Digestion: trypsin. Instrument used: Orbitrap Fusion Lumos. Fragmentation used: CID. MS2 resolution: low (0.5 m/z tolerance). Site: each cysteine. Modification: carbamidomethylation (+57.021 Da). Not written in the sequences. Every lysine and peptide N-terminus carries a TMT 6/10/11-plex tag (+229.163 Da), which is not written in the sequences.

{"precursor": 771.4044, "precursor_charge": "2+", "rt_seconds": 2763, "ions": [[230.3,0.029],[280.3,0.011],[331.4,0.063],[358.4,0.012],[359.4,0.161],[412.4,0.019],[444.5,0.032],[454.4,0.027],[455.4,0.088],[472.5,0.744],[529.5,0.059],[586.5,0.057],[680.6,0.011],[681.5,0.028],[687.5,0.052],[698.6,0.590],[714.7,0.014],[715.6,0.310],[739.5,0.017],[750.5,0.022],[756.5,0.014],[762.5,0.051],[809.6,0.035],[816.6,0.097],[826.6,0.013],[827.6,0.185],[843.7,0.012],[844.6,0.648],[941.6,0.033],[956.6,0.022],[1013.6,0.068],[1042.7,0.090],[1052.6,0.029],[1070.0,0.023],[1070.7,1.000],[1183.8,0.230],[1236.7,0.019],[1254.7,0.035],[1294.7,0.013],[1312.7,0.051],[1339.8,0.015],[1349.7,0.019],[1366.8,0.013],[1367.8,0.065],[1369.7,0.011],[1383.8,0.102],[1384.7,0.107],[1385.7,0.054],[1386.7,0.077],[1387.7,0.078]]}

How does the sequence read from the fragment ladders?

The precursor sits at m/z 771.4044 with charge 2+, so the neutral mass is 1540.794 Da.

y series, C-terminal residue first, counted from water plus a proton (19.018):
y 698.6: +679.6 = residues left unassigned
y 827.6: +129.0 = E
y 956.6: +129.0 = E
y 1013.6: +57.0 = G
y 1070.7: +57.1 = G
y 1183.8: +113.1 = L/I
Interval from the last y ion to the full peptide (MH+): 358.0 = E with the terminal +229.16

Series: b; read from: N-terminus; start: a proton (1.007):
b1 359.4: +358.4 = E with the terminal +229.16
b3 529.5: +170.1 = possibly A + V, or G + L/I
b4 586.5: +57.0 = G
b5 715.6: +129.1 = E
b6 844.6: +129.0 = E
b7 941.6: +97.0 = P
b 1254.7: +313.1 = residues left unassigned
b 1367.8: +113.1 = L/I
From the last b ion up to MH+ less water: 156.0 = R

Combined: ELGGEEP(313.1 Da)LR. These steps give only the mass of each gap. Mass does not tell L from I, so L stands for either.

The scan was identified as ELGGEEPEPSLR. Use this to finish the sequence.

313.1 = EPS (calculated 313.127)
Total: 1540.794 Da calculated, 1540.794 Da from the precursor.

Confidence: 99%
Peak annotations: a1 331.4; b1 359.4; a2 444.5; y4-NH3 or b2-NH3 455.4; y4 or b2 472.5; b3 529.5; b4 586.5; y6-H2O 680.6; y6-NH3 681.5; a5 687.5; y6 698.6; b5 715.6; p-H2O++ 762.5; y7-H2O 809.6; a6 816.6; b6-H2O 826.6; y7 827.6; b6 844.6; b7 941.6; y8 956.6; y9 1013.6; a8 1042.7; y10 1070.7; y11 1183.8; b10 1254.7; b11 1367.8